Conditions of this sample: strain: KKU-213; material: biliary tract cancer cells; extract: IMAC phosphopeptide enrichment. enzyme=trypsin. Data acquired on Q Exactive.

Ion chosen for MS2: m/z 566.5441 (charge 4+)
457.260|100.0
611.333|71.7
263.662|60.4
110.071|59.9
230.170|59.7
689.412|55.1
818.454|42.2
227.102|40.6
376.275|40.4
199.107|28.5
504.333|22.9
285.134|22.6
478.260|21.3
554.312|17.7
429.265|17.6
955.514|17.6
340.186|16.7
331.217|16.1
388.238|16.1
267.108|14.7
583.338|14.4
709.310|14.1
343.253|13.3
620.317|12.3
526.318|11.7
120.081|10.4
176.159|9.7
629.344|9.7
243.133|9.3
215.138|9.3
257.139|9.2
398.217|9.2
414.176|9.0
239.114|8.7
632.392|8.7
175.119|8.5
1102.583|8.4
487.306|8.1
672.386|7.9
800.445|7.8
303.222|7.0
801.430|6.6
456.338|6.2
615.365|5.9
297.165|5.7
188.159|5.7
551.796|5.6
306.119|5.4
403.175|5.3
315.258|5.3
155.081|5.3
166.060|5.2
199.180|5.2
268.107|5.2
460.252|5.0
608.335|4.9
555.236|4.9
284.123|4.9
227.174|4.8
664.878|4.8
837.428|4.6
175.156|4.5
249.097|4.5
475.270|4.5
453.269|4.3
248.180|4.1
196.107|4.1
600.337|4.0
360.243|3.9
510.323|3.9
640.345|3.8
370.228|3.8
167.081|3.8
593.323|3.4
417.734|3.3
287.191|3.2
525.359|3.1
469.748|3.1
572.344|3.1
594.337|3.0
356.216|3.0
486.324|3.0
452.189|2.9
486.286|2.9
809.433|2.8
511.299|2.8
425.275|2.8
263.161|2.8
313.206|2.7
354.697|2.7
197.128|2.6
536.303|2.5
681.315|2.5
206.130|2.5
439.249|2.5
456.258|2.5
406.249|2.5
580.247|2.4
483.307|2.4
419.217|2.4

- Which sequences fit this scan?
  #1 (tmt)-TGS(ph)PGPELLFHEGQQK(tmt) - 99%

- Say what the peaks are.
  Imm-H at 110.07 | Imm-F at 120.08 | PG internal at 155.08 | PE-CO internal at 199.11 | LL-CO internal at 199.18 | EL-CO internal at 215.14 | PE internal at 227.10 | LL internal at 227.17 | cleaved tag at 230.17 | HE-CO internal at 239.11 | EL internal at 243.13 | HE-H2O internal at 249.10 | FH-CO internal at 257.14 | HE internal at 267.11 | GPE internal at 284.12 | FH internal at 285.13 | a1+ at 303.22 | b1+ at 331.22 | PEL internal at 340.19 | ELL internal at 356.22 | a2+ at 360.24 | b2-H2O+ at 370.23 | y1+ at 376.28 | b2+ at 388.24 | LFH internal at 398.22 | FHE internal at 414.18 | HEGQ internal at 452.19 | PELL internal at 453.27 | b3-H3PO4+ at 457.26 | y6-NH3++ at 469.75 | y6++ at 478.26 | y2-H2O+ at 486.32 | y2-NH3+ at 487.31 | y2+ at 504.33 | LLFH internal at 511.30 | y7++ at 551.80 | b4-H3PO4+ at 554.31 | b3+ at 555.24 | PELLF internal at 600.34 | y8++ at 608.34 | b5-H3PO4+ at 611.33 | y3-NH3+ at 615.37 | y3+ at 632.39 | y9++ at 664.88 | y4-NH3+ at 672.39 | a5+ at 681.32 | y4+ at 689.41 | b5+ at 709.31 | y5-H2O+ at 800.45 | y5-NH3+ at 801.43 | y5+ at 818.45 | b7-H3PO4+ at 837.43 | y6+ at 955.51 | y7+ at 1102.58

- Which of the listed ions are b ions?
  b1, b2, b3 and b5.

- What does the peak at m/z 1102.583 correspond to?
  m/z 1102.583, ion y7+, the last 7 residues (FHEGQQK), charge 1+.

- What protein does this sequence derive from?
  Zinc finger MYM-type protein 3 (ZMYM3, Q14202), residues 462 to 477.